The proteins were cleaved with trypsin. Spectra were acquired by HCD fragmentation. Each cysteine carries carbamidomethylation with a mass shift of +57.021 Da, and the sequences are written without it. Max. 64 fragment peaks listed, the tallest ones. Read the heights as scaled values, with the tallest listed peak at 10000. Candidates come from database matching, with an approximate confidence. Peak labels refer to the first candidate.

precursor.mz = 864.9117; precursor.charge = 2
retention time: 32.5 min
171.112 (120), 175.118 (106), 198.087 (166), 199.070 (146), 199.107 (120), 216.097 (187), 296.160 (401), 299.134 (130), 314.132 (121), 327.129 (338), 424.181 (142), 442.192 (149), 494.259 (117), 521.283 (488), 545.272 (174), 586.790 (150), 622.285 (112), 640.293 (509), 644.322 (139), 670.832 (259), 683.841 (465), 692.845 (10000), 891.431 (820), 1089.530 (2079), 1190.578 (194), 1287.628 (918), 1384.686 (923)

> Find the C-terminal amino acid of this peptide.
R, that is, arginine.

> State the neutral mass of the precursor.
Applying (m/z − 1.00728) × 2 yields 1727.809 Da.

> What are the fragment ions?
175.118 -> y(1) | 521.283 -> y(4) | 891.431 -> y(8) | 1089.530 -> y(10) | 545.272 -> y(10)^2 | 1190.578 -> y(11) | 1287.628 -> y(12) | 644.322 -> y(12)^2 | 1384.686 -> y(13) | 692.845 -> y(13)^2 | 216.097 -> b(3) | 442.192 -> b(5) | 640.293 -> b(7) | 586.790 -> y(11)-18^2 | 683.841 -> y(13)-18^2 | 198.087 -> b(3)-18 | 327.129 -> b(4)-18 | 424.181 -> b(5)-18 | 622.285 -> b(7)-18 | 171.112 -> int(PT-28) | 199.107 -> int(PT) | 296.160 -> int(PPT) | 314.132 -> int(SQ(+0.98)P) | 494.259 -> int(PPTPT)

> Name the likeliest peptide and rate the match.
{"GASQ(+0.98)PPTPTPASDAFQR": 0.99}

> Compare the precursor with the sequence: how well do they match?
Calc. m/z 864.9130, error -1.5 ppm.